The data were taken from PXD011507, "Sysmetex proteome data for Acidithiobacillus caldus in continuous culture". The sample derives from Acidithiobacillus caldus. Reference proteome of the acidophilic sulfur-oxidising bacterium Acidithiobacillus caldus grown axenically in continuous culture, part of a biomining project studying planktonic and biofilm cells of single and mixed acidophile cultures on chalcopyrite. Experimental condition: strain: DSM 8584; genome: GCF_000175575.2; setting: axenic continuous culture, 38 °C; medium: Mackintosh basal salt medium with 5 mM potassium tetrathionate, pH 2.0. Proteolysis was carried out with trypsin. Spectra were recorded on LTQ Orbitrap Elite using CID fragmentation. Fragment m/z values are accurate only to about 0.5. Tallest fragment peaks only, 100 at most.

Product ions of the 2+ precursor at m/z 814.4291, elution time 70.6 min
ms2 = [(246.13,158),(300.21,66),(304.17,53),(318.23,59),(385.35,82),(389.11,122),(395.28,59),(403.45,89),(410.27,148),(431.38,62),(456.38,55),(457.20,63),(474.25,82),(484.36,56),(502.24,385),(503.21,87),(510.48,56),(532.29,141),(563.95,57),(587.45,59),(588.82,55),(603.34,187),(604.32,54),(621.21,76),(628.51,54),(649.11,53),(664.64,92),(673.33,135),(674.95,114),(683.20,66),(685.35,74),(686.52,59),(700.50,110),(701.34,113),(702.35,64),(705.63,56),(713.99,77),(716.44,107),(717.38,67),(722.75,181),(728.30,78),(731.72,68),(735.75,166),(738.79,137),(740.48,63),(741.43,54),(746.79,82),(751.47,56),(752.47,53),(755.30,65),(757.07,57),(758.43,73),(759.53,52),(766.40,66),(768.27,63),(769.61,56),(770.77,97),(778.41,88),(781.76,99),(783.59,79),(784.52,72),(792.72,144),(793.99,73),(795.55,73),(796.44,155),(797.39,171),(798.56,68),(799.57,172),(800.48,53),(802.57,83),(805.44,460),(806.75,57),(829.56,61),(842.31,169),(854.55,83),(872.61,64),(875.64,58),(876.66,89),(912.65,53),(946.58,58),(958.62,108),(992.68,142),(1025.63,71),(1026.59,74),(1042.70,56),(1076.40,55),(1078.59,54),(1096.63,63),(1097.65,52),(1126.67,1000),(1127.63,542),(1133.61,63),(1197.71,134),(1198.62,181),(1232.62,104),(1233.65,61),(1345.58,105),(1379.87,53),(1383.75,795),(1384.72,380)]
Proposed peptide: ALDMAPAELIAEVER
P(correct): 99%
Mods: none
Monoisotopic mass: 1626.8287 Da
Intensity explained: 34%
Backbone bonds with an ion: 9 of 14
Peak assignments: 300.21 b3, 304.17 y2, 385.35 y3-18, 431.38 b4, 474.25 a5, 484.36 b5-18, 502.24 b5, 503.21 b5 M+1, 532.29 y4, 563.95 y10^2+, 603.34 y5, 604.32 y5 M+1, 716.44 y6, 805.44 p-18^2+, 829.56 y7, 958.62 y8, 1025.63 b10, 1078.59 b11-18, 1096.63 b11, 1097.65 b11 M+1, 1126.67 y10, 1127.63 y10 M+1, 1197.71 y11